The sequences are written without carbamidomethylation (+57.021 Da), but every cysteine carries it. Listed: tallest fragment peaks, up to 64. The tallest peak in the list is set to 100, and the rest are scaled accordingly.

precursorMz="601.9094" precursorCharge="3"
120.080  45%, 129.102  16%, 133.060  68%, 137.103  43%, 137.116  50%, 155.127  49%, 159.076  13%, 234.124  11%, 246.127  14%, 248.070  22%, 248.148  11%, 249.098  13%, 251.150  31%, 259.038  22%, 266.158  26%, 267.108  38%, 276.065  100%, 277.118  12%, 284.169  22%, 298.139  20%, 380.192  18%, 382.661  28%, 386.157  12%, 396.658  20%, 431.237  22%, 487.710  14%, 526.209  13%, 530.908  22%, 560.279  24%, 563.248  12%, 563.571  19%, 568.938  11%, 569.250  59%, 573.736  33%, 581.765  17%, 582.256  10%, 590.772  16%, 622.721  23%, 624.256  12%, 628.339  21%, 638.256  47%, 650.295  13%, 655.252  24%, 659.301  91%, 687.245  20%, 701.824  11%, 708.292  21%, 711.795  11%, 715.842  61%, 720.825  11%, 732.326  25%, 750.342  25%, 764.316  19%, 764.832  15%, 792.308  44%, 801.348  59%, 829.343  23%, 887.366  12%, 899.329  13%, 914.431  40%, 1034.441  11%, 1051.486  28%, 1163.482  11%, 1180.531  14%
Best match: DCIHEHLS[Phospho]GDEFEK[Label:13C(6)15N(2)], 0.99
Modifications: phosphorylation on S8 and a heavy SILAC label on K14
Formula: C66[13C]6H107N18[15N]2O30PS
Precursor mass error: +0.1 ppm
Intensity explained: 72%
Protein match: Transcription factor E2F8 (E2F8, A0AVK6)
Order not shown by the fragments: G9-D10
Fragment ions: 120.080 F immonium, 137.116 y1-H2O, 155.127 y1, 248.070 a2, 249.098 int(HE-H2O), 251.150 int(IH), 266.158 y2-H2O, 267.108 int(HE), 276.065 b2, 277.118 int(EF), 284.169 y2, 380.192 int(IHE), 396.658 b6(2+), 431.237 y3, 487.710 b8-H3PO4(2+), 526.209 b4, 560.279 y4, 563.571 y13(3+), 569.250 precursor-H3PO4(3+), 573.736 b10-H3PO4(2+), 590.772 y10-H3PO4(2+), 622.721 b10(2+), 638.256 b11-H3PO4(2+), 655.252 b5, 659.301 y11-H3PO4(2+), 687.245 b11(2+), 708.292 y11(2+), 711.795 b12-H3PO4(2+), 715.842 y12-H3PO4(2+), 732.326 y6, 764.316 a6, 764.832 y12(2+), 792.308 b6, 801.348 y7-H3PO4, 899.329 y7, 914.431 y8-H3PO4, 1051.486 y9-H3PO4, 1180.531 y10-H3PO4

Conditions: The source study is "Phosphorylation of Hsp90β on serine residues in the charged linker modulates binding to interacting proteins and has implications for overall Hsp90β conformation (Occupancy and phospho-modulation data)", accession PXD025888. Organism of origin: Homo sapiens. The instrument was Orbitrap Fusion.